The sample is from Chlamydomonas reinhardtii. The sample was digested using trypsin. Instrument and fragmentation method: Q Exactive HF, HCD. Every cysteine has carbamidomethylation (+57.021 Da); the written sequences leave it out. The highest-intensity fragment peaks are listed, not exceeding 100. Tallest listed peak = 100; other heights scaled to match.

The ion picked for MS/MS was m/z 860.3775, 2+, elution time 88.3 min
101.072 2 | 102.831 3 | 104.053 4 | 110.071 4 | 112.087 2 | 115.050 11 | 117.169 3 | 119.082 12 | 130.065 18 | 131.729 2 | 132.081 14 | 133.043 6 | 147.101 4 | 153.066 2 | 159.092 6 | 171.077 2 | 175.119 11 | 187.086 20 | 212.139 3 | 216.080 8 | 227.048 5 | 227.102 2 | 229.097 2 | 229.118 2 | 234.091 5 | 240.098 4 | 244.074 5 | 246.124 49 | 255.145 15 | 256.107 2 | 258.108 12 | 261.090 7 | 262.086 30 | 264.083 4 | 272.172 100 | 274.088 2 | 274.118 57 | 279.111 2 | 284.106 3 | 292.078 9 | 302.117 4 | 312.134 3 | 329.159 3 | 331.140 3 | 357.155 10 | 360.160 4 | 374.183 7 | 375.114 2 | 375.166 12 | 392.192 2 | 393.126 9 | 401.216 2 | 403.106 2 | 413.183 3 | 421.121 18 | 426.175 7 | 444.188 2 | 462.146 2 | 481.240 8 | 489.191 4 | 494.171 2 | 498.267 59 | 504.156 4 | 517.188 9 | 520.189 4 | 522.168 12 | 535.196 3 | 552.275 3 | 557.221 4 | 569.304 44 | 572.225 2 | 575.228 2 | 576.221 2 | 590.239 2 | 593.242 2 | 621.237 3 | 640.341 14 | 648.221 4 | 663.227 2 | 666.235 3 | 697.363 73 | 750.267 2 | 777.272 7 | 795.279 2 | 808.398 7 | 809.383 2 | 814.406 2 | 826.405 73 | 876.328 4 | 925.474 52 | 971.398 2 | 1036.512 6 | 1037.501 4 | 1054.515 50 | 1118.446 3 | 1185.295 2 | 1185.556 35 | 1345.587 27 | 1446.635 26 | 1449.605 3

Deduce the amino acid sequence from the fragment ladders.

The precursor ion (m/z 860.3775, charge 2+) has a neutral mass of 1718.740 Da.

The y ions, taken from the C-terminus, build up from water plus a proton (19.018):
y1 175.119: +156.101 = R
y2 272.172: +97.053 = P
y3 401.216: +129.044 = E
y4 498.267: +97.051 = P
y5 569.304: +71.037 = A
y6 640.341: +71.037 = A
y7 697.363: +57.022 = G
y8 826.405: +129.042 = E
y9 925.474: +99.069 = V
y10 1054.515: +129.041 = E
y11 1185.556: +131.041 = M
y12 1345.587: +160.031 = C(+57.02)
y13 1446.635: +101.048 = T
From the end of the y ladder to the whole peptide (MH+): 273.11 = a gap, perhaps C(+57.02) + L/I, or S + W

b ions in order from the N-terminus, measured from a proton (1.007):
b2 274.118: +273.111 = a gap, perhaps C(+57.02) + L/I, or S + W
b3 375.166: +101.048 = T
b4 535.196: +160.030 = C(+57.02)
b5 666.235: +131.039 = M
b6 795.279: +129.044 = E

The steps fix <273.111>TCMEVEGAAPEPR, where a mass stands for residues that they leave open.

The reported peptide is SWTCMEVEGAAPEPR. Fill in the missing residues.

- SW: calculated 273.111, observed 273.111
The peptide's calculated mass is 1718.739 Da.

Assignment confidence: secure, 99%
Assigned peaks: 175.119 y1; 272.172 y2; 401.216 y3; 498.267 y4; 569.304 y5; 640.341 y6; 697.363 y7; 826.405 y8; 925.474 y9; 1054.515 y10; 1185.556 y11; 1345.587 y12; 1446.635 y13; 274.118 b2; 375.166 b3; 535.196 b4; 666.235 b5; 795.279 b6; 255.145 y2-NH3; 481.240 y4-NH3; 552.275 y5-NH3; 808.398 y8-H2O; 809.383 y8-NH3; 1036.512 y10-H2O; 256.107 b2-H2O; 357.155 b3-H2O; 517.188 b4-H2O; 648.221 b5-H2O; 777.272 b6-H2O; 246.124 a2; 227.102 internal PE; 229.118 internal EV; 234.091 internal TC-CO; 240.098 internal EGA-H2O; 244.074 internal TC-H2O; 258.108 internal EGA; 261.090 internal ME; 262.086 internal TC; 264.083 internal CM-CO; 292.078 internal CM; 360.160 internal MEV; 375.114 internal TCM-H2O; 393.126 internal TCM; 421.121 internal CME; 520.189 internal CMEV; 522.168 internal TCME; 104.053 Imm-M; 112.087 Imm-R-NH3; 133.043 Imm-C(cam); 159.092 Imm-W